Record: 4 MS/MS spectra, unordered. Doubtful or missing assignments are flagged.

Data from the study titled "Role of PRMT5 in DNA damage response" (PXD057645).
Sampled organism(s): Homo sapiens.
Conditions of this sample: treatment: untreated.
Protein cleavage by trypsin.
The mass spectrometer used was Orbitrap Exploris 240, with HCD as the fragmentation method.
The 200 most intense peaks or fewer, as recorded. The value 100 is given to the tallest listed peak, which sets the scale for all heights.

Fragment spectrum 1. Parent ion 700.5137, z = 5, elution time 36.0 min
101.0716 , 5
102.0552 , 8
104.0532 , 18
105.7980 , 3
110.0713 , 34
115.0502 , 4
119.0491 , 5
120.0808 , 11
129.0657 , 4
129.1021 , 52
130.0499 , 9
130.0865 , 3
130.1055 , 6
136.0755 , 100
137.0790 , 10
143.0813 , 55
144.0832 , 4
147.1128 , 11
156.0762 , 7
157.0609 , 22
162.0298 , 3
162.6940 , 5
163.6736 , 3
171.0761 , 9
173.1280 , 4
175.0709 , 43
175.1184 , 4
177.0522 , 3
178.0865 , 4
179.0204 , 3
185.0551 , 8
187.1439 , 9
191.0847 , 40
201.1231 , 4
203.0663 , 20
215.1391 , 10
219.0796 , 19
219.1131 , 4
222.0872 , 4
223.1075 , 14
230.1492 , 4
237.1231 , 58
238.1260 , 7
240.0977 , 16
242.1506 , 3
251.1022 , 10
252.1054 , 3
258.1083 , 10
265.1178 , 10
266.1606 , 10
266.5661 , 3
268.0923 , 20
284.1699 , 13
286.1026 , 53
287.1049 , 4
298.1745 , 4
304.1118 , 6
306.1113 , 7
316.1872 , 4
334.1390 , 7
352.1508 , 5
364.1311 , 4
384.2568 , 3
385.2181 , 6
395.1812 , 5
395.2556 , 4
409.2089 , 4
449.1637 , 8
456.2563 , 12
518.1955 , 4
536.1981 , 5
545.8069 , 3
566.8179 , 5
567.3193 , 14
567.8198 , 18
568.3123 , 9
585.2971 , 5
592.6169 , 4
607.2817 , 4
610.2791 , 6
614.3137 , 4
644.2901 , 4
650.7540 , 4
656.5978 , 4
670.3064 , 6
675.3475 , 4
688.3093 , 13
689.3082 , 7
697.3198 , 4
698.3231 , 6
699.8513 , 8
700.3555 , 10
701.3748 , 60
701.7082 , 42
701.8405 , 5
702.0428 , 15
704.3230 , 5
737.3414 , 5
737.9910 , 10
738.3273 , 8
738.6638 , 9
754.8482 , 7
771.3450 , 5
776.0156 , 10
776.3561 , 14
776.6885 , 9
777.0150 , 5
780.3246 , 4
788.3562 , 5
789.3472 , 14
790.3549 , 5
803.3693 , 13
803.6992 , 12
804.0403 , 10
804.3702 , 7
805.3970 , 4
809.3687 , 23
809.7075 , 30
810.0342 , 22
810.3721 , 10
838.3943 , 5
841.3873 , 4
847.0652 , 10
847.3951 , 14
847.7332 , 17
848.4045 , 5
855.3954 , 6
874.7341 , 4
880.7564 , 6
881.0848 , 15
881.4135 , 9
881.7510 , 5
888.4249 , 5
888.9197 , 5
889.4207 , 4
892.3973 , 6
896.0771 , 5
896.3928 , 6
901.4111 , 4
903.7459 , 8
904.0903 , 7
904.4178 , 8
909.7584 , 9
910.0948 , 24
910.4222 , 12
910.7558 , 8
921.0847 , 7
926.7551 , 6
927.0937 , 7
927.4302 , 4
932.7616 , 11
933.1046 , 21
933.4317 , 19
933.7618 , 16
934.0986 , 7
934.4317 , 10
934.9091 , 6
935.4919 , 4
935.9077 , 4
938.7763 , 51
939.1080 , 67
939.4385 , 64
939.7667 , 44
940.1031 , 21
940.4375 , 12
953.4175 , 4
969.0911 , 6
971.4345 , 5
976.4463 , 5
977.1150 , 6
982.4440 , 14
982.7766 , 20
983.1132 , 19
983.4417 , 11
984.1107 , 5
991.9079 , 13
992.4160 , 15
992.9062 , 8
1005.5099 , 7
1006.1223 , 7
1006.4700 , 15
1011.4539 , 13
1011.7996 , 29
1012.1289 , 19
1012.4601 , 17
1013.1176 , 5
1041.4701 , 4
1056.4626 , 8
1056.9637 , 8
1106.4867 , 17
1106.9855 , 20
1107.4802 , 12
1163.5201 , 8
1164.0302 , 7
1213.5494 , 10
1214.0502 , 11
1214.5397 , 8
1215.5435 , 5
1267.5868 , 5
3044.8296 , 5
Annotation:
m/z 147.11: y1
m/z 284.17: y2
m/z 385.22: y3
m/z 456.26: y4
m/z 585.30: y5
m/z 688.31: y6
m/z 789.35: y7
m/z 395.18: y7²⁺
m/z 788.36: y13²⁺
m/z 991.91: y16²⁺
m/z 704.32: y17³⁺
m/z 1106.49: y18²⁺
m/z 737.99: y18³⁺
m/z 1213.55: y20²⁺
m/z 809.37: y20³⁺
m/z 847.07: y21³⁺
m/z 880.76: y22³⁺
m/z 909.76: y23³⁺
m/z 938.78: y24³⁺
m/z 982.44: y25³⁺
m/z 1011.45: y26³⁺
m/z 203.07: b2
m/z 304.11: b3
m/z 129.10: y1-H2O
m/z 130.09: y1-NH3
m/z 266.16: y2-H2O
m/z 670.31: y6-H2O
m/z 771.35: y7-H2O
m/z 185.06: b2-H2O
m/z 286.10: b3-H2O
m/z 449.16: b4-H2O
m/z 536.20: b5-H2O
m/z 953.42: b17-H2O²⁺
m/z 175.07: a2
m/z 187.14: TL-CO internal
m/z 191.08: SM-CO internal
m/z 215.14: TL internal
m/z 219.08: SM internal
m/z 223.11: YS-CO internal
m/z 230.15: TK internal
m/z 237.12: TY-CO internal
m/z 251.10: YS internal
m/z 265.12: TY internal
m/z 298.17: TLT-H2O internal
m/z 306.11: SMS internal
m/z 316.19: TLT internal
m/z 334.14: STY-H2O internal
m/z 352.15: STY internal
m/z 102.06: Imm-E
m/z 104.05: Imm-M
m/z 110.07: Imm-H
m/z 136.08: Imm-Y
m/z 130.11: y1-H2O isotope
m/z 137.08: Imm-Y isotope
m/z 238.13: TY-CO internal isotope
m/z 252.11: YS internal isotope
m/z 287.10: b3-H2O isotope
m/z 689.31: y6 isotope
m/z 738.33: y18³⁺ isotope
m/z 738.66: y18³⁺ 2nd isotope
m/z 790.35: y7 isotope
m/z 809.71: y20³⁺ isotope
m/z 847.40: y21³⁺ isotope
m/z 847.73: y21³⁺ 2nd isotope
m/z 881.08: y22³⁺ isotope
m/z 881.41: y22³⁺ 2nd isotope
m/z 881.75: y22³⁺ 3rd isotope
m/z 910.09: y23³⁺ isotope
m/z 910.42: y23³⁺ 2nd isotope
m/z 910.76: y23³⁺ 3rd isotope
m/z 939.11: y24³⁺ isotope
m/z 939.44: y24³⁺ 2nd isotope
m/z 939.77: y24³⁺ 3rd isotope
m/z 982.78: y25³⁺ isotope
m/z 983.11: y25³⁺ 2nd isotope
m/z 983.44: y25³⁺ 3rd isotope
m/z 992.42: y16²⁺ isotope
m/z 1106.99: y18²⁺ isotope
m/z 1107.48: y18²⁺ 2nd isotope
m/z 1214.05: y20²⁺ isotope
Leading candidate: DSTYSMSSTLTLTKDEYERHNSYTCEATHK - 99%

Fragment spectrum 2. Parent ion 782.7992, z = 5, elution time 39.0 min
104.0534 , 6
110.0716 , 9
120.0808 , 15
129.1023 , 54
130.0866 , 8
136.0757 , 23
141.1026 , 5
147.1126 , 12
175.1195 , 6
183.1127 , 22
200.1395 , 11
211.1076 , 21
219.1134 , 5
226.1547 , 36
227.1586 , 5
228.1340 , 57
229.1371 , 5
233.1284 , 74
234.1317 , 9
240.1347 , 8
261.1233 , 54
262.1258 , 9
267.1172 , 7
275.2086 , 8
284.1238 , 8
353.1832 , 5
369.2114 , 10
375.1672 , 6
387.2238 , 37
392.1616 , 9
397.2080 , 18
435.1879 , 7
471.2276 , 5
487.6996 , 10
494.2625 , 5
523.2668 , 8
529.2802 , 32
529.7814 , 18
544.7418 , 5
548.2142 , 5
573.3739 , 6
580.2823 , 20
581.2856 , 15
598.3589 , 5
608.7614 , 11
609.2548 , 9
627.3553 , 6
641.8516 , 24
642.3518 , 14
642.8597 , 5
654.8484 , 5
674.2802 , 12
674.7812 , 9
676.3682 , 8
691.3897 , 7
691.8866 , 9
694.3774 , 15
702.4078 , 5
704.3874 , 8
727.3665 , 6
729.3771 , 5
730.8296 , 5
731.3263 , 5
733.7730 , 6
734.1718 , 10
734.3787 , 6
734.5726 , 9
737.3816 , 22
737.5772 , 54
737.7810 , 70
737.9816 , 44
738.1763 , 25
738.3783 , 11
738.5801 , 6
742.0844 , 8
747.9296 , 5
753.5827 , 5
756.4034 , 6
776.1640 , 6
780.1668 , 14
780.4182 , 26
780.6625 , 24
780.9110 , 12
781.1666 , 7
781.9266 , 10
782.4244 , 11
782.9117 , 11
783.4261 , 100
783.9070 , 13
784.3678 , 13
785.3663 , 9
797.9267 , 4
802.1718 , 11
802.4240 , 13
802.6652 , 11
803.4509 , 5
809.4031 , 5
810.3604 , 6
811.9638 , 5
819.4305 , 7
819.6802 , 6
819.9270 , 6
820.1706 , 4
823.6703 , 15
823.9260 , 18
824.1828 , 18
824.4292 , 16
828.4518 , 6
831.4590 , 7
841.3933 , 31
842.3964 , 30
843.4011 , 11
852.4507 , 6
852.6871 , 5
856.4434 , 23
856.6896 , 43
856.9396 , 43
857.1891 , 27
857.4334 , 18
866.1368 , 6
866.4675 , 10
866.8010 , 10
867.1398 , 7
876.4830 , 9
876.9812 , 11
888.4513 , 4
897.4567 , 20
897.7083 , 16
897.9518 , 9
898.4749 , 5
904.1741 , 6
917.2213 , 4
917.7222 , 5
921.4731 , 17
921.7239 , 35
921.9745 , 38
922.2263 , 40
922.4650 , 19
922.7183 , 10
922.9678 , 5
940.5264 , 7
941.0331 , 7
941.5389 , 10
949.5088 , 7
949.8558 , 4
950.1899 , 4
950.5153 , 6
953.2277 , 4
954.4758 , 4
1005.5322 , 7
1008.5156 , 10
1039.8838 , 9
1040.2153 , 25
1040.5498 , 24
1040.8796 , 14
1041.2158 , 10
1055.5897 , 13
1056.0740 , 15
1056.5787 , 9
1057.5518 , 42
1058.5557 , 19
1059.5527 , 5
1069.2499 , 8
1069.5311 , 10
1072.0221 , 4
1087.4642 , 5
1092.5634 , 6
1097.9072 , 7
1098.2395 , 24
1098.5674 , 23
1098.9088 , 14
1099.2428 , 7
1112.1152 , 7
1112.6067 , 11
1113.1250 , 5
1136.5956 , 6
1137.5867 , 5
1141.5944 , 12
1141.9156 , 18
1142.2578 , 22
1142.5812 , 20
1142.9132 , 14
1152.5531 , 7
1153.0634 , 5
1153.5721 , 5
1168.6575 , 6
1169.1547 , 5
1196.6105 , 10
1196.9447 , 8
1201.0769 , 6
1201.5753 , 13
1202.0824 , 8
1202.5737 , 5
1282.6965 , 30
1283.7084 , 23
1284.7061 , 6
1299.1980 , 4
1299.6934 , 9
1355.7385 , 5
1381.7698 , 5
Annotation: no assignments
Leading candidate: unknown

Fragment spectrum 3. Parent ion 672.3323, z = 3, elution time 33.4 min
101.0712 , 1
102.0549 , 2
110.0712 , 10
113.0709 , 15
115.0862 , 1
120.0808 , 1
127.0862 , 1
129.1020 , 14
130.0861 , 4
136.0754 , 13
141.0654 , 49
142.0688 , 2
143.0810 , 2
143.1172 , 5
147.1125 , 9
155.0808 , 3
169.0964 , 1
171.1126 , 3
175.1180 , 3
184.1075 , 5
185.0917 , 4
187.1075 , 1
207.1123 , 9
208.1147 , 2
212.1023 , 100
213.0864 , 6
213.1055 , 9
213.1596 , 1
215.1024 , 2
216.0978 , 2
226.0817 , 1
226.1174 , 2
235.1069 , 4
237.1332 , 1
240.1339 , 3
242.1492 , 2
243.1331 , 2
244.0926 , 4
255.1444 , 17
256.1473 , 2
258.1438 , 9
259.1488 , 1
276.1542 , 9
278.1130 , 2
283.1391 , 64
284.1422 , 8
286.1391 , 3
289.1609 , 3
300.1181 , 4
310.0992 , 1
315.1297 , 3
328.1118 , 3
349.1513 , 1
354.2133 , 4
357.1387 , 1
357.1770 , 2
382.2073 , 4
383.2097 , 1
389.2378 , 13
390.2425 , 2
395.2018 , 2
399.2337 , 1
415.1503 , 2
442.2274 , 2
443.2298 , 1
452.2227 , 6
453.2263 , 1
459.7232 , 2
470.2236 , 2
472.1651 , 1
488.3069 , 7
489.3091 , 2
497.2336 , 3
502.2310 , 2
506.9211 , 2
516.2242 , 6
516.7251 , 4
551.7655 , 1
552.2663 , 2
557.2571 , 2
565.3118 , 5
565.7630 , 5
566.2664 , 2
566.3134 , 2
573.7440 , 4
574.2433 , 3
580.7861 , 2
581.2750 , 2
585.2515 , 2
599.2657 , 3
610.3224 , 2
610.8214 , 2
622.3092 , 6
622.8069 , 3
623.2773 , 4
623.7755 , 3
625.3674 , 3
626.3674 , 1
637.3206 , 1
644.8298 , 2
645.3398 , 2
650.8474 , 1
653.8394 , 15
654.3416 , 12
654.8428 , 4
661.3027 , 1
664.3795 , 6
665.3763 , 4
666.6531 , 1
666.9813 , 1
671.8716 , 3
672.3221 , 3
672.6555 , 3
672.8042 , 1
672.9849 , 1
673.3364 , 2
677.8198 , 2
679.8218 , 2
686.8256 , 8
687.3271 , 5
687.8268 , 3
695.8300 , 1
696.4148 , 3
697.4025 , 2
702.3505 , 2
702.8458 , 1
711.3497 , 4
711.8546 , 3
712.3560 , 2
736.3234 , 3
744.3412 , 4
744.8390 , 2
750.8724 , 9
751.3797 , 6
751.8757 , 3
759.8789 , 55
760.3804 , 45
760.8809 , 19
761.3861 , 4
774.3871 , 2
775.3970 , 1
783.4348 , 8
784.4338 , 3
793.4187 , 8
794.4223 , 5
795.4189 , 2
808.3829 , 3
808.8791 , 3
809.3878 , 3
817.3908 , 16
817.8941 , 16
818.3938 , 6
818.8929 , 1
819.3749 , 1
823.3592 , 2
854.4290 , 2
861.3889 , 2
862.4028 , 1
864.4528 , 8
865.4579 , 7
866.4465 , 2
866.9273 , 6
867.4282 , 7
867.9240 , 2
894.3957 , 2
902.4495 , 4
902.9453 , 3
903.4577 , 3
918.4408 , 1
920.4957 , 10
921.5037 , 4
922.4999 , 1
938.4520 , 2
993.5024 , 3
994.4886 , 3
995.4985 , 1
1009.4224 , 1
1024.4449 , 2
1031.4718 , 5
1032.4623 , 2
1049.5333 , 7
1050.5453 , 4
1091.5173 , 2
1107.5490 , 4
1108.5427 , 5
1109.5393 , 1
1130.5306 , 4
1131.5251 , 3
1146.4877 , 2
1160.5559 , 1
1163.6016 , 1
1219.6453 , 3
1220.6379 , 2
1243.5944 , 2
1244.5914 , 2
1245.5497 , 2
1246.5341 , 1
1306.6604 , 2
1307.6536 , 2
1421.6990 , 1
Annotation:
m/z 147.11: y1
m/z 276.15: y2
m/z 389.24: y3
m/z 488.31: y4
m/z 625.37: y5
m/z 783.43: y7
m/z 920.50: y8
m/z 1049.53: y9
m/z 1219.65: y11
m/z 610.32: y11²⁺
m/z 1306.66: y12
m/z 653.84: y12²⁺
m/z 1421.70: y13
m/z 711.35: y13²⁺
m/z 759.88: y14²⁺
m/z 817.39: y15²⁺
m/z 866.93: y16²⁺
m/z 902.45: y17²⁺
m/z 141.07: b2
m/z 212.10: b3
m/z 283.14: b4
m/z 382.21: b5
m/z 497.23: b6
m/z 129.10: y1-H2O
m/z 130.09: y1-NH3
m/z 258.14: y2-H2O
m/z 644.83: y12-H2O²⁺
m/z 702.35: y13-H2O²⁺
m/z 750.87: y14-H2O²⁺
m/z 808.38: y15-H2O²⁺
m/z 113.07: a2
m/z 184.11: a3
m/z 255.14: a4
m/z 354.21: a5
m/z 666.65: p-NH3³⁺
m/z 115.09: AA-CO internal
m/z 143.08: AA internal
m/z 143.12: AV-CO internal
m/z 171.11: AV internal
m/z 185.09: DP-CO internal
m/z 187.11: VD-CO internal
m/z 213.09: DP internal
m/z 213.16: VL internal
m/z 215.10: VD internal
m/z 237.13: HV internal
m/z 242.15: AAV internal
m/z 243.13: LE internal
m/z 286.14: AVD internal
m/z 300.12: PDS internal
m/z 328.11: DPD internal
m/z 357.14: PDSG internal
m/z 357.18: AAVD internal
m/z 395.20: SAHV internal
m/z 470.22: PDSGL internal
m/z 599.27: PDSGLE internal
m/z 102.05: Imm-E
m/z 110.07: Imm-H
m/z 142.07: b2 isotope
m/z 213.11: b3 isotope
m/z 256.15: a4 isotope
m/z 259.15: y2-H2O isotope
m/z 284.14: b4 isotope
m/z 383.21: b5 isotope
m/z 390.24: y3 isotope
m/z 489.31: y4 isotope
m/z 610.82: y11²⁺ isotope
m/z 626.37: y5 isotope
m/z 654.34: y12²⁺ isotope
m/z 654.84: y12²⁺ 2nd isotope
m/z 666.98: p-NH3³⁺ isotope
m/z 702.85: y13-H2O²⁺ isotope
m/z 711.85: y13²⁺ isotope
m/z 712.36: y13²⁺ 2nd isotope
m/z 751.38: y14-H2O²⁺ isotope
m/z 751.88: y14-H2O²⁺ 2nd isotope
m/z 760.38: y14²⁺ isotope
m/z 760.88: y14²⁺ 2nd isotope
m/z 761.39: y14²⁺ 3rd isotope
m/z 784.43: y7 isotope
m/z 808.88: y15-H2O²⁺ isotope
m/z 809.39: y15-H2O²⁺ 2nd isotope
m/z 817.89: y15²⁺ isotope
m/z 818.39: y15²⁺ 2nd isotope
m/z 818.89: y15²⁺ 3rd isotope
m/z 867.43: y16²⁺ isotope
m/z 867.92: y16²⁺ 2nd isotope
m/z 902.95: y17²⁺ isotope
m/z 921.50: y8 isotope
m/z 922.50: y8 2nd isotope
m/z 1050.55: y9 isotope
m/z 1220.64: y11 isotope
m/z 1307.65: y12 isotope
Leading candidate: [Delta:H(2)C(2)]-GGAAVDPDSGLEHSAHVLEK - 90%

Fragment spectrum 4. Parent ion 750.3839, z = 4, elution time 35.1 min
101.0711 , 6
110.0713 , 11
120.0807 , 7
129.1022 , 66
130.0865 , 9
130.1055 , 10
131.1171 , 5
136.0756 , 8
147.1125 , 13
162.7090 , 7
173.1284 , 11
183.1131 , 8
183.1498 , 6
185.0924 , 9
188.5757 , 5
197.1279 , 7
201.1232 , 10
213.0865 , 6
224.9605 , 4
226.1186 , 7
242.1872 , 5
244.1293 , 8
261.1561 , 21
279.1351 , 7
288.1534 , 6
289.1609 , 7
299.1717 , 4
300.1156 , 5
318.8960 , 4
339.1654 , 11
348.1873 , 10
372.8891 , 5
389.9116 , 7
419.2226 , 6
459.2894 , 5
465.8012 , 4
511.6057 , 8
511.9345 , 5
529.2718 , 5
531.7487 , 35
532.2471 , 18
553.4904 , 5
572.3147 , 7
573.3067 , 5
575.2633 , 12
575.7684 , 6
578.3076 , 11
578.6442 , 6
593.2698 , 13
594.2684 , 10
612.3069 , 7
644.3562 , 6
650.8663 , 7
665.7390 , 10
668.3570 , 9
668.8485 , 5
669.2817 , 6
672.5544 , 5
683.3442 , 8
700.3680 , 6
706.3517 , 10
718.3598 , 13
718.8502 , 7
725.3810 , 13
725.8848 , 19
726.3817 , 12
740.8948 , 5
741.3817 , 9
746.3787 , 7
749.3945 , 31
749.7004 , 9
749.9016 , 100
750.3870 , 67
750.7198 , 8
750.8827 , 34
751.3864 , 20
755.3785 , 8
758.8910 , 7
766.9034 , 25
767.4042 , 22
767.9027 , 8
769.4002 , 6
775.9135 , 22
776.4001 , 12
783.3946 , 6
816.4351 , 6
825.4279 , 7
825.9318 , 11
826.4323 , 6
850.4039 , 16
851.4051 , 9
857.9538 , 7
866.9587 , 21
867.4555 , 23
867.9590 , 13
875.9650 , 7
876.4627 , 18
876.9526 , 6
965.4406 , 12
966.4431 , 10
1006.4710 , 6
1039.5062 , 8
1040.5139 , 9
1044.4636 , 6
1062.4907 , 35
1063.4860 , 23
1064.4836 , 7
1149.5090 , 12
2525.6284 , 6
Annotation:
m/z 147.11: y1
m/z 261.16: y3
m/z 348.19: y4
m/z 419.22: y5
m/z 593.27: y6
m/z 706.35: y7
m/z 850.40: y9
m/z 965.44: y10
m/z 1062.49: y11
m/z 531.75: y11²⁺
m/z 1149.51: y12
m/z 575.26: y12²⁺
m/z 242.19: b2
m/z 668.36: b12²⁺
m/z 725.38: b13²⁺
m/z 775.91: b14²⁺
m/z 825.43: b15²⁺
m/z 875.97: b16²⁺
m/z 129.10: y1-H2O
m/z 130.09: y1-NH3
m/z 244.13: y3-NH3
m/z 1044.46: y11-H2O
m/z 1040.51: y21-H2O²⁺
m/z 289.16: b5-NH3²⁺
m/z 766.90: b14-H2O²⁺
m/z 816.44: b15-H2O²⁺
m/z 866.96: b16-H2O²⁺
m/z 173.13: TV-CO internal
m/z 183.11: TV-H2O internal
m/z 185.09: SP internal
m/z 201.12: TV internal
m/z 213.09: PD internal
m/z 288.15: TVS internal
m/z 110.07: Imm-H
m/z 136.08: Imm-Y
m/z 130.11: y1-H2O isotope
m/z 532.25: y11²⁺ isotope
m/z 575.77: y12²⁺ isotope
m/z 594.27: y6 isotope
m/z 725.88: b13²⁺ isotope
m/z 726.38: b13²⁺ 2nd isotope
m/z 767.40: b14-H2O²⁺ isotope
m/z 767.90: b14-H2O²⁺ 2nd isotope
m/z 825.93: b15²⁺ isotope
m/z 826.43: b15²⁺ 2nd isotope
m/z 851.41: y9 isotope
m/z 867.46: b16-H2O²⁺ isotope
m/z 867.96: b16-H2O²⁺ 2nd isotope
m/z 966.44: y10 isotope
m/z 1063.49: y11 isotope
m/z 1064.48: y11 2nd isotope
Leading candidate: LKTNHIGHTGYLNTVTVSPDGSLC[Propionamide]ASGGK - 90%